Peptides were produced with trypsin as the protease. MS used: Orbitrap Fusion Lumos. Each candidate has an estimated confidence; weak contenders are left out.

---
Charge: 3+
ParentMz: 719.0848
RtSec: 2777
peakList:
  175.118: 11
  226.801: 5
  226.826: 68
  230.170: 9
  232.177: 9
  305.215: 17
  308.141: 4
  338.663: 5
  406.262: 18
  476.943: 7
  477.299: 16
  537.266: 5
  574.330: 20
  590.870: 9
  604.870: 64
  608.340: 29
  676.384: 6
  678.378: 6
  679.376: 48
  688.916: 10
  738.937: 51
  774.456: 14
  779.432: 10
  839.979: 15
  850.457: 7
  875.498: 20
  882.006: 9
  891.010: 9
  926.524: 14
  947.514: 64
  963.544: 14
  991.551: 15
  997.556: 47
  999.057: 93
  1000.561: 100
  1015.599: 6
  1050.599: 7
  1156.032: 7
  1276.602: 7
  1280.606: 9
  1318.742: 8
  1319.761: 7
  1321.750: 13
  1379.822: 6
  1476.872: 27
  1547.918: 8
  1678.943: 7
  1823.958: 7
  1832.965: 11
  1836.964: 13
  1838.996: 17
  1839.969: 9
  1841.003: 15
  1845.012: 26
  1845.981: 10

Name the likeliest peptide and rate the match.
(+304.21)-TAMAPK(+304.21)PATTTTVTR
Confidence: confident

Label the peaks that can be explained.
ion	m/z
y1 +R	175.118
y6	678.378
y7 +T	779.432
y8 +A	850.457
y9 +P	947.514
y10 +K(+304.21)	1379.822
y11 +P	1476.872
y11++	738.937
y12 +A	1547.918
y12++	774.456
y13 +M	1678.943
y13++	839.979
y14++ +A	875.498
b1 +(+304.21)-T	406.262
b2 +A	477.299
b3 +M	608.340
b4 +A	679.376
b6++ +PK(+304.21)	604.870
b8++ +PA	688.916
b12++	891.010
b12-H2O++	882.006
intact tag	305.215

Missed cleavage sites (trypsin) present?
Missed sites: 0.

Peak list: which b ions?
b1, b2, b3, b4, b6, b8 and b12.